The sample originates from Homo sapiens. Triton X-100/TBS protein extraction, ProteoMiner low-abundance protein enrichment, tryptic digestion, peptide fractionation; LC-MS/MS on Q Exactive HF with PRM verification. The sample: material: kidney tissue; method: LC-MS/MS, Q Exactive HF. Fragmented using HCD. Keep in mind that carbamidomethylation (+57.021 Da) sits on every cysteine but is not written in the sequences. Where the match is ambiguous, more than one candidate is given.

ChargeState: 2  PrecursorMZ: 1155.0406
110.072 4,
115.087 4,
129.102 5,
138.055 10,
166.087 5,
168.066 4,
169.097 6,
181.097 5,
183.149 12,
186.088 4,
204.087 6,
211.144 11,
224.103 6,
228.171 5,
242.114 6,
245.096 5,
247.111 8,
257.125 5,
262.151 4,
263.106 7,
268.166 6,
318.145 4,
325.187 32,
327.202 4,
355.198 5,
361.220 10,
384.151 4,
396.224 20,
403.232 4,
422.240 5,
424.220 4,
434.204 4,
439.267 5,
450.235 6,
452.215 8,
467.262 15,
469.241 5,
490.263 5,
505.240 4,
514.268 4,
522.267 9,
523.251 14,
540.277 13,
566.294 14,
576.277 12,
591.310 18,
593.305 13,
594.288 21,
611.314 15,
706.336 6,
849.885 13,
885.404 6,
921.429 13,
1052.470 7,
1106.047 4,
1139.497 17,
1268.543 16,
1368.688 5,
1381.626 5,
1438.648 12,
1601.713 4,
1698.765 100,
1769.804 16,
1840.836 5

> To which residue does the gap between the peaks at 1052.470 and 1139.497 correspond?
The step is 87.027; serine (S) has residue mass 87.032 and matches it.

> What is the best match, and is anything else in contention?
GSPLNAAPYGIESMSQDTEVRS
Confidence: 99%

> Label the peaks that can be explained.
262.15 y2 | 361.22 y3 | 490.26 y4 | 591.31 y5 | 706.34 y6 | 921.43 y8 | 1052.47 y9 | 1139.50 y10 | 1268.54 y11 | 1381.63 y12 | 1438.65 y13 | 1601.71 y14 | 1698.77 y15 | 849.89 y15++ | 1769.80 y16 | 885.40 y16++ | 1840.84 y17 | 242.11 b3 | 355.20 b4 | 469.24 b5 | 540.28 b6 | 611.31 b7 | 224.10 b3-H2O | 452.22 b5-NH3 | 522.27 b6-H2O | 523.25 b6-NH3 | 593.31 b7-H2O | 594.29 b7-NH3 | 327.20 a4 | 169.10 int. AP | 183.15 int. PL-CO | 186.09 int. NA | 211.14 int. PL | 257.13 int. NAA | 318.15 int. PYG | 325.19 int. PLN | 396.22 int. PLNA | 467.26 int. PLNAA

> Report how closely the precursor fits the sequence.
Error in ppm: +1.1 (calculated m/z 1155.0393).

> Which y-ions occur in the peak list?
y2, y3, y4, y5, y6, y8, y9, y10, y11, y12, y13, y14, y15, y16 and y17.

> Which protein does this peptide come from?
Tyrosine-protein phosphatase non-receptor type 1 (PTPN1, P18031), residues 351 to 372.